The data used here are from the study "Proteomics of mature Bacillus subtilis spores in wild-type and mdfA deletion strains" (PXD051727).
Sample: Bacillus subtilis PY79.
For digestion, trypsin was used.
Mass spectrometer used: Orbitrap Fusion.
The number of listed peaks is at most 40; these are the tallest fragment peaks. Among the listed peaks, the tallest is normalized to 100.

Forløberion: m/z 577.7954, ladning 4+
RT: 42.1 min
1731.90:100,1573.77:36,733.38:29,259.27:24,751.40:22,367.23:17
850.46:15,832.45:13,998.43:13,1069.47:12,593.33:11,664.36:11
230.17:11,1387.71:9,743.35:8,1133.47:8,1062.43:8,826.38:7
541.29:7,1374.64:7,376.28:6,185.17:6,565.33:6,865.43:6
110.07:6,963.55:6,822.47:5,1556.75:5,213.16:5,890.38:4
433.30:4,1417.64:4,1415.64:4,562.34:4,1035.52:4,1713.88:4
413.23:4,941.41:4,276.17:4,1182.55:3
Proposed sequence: [TMT6plex]-HPEASVIVLAGDM[Oxidation]SDQHTR (0.99)
Mods: a TMT 6/10/11-plex tag on the N-terminus and oxidation on M13
Formula: C94[13C]4H159N28[15N]O33S
Theoretical neutral mass: 2307.1480 Da
Error: +1.9 ppm
Protein match: NADPH-dependent reductase BacG (bacG, P39644)
Protein positions: 51-69
Organism: Bacillus subtilis
Observed mass: 2307.152 Da
Order not fixed by the main ion series: P2-E3, V8-L9, G11-D12, S14-D15, T18-R19
Peak identities:
- 276.17: y(2)
- 413.23: y(3)
- 541.29: y(4)
- 743.35: y(6)
- 890.38: y(7)
- 1062.43: y(9)
- 1133.47: y(10)
- 367.23: b(1)
- 593.33: b(3)
- 664.36: b(4)
- 751.40: b(5)
- 850.46: b(6)
- 963.55: b(7)
- 826.38: y(7)-CH4SO
- 941.41: y(8)-CH4SO
- 998.43: y(9)-CH4SO
- 1069.47: y(10)-CH4SO
- 1182.55: y(11)-CH4SO
- 733.38: b(5)-H2O
- 832.45: b(6)-H2O
- 565.33: a(3)
- 822.47: a(6)
- 110.07: imm H
- 230.17: intact tag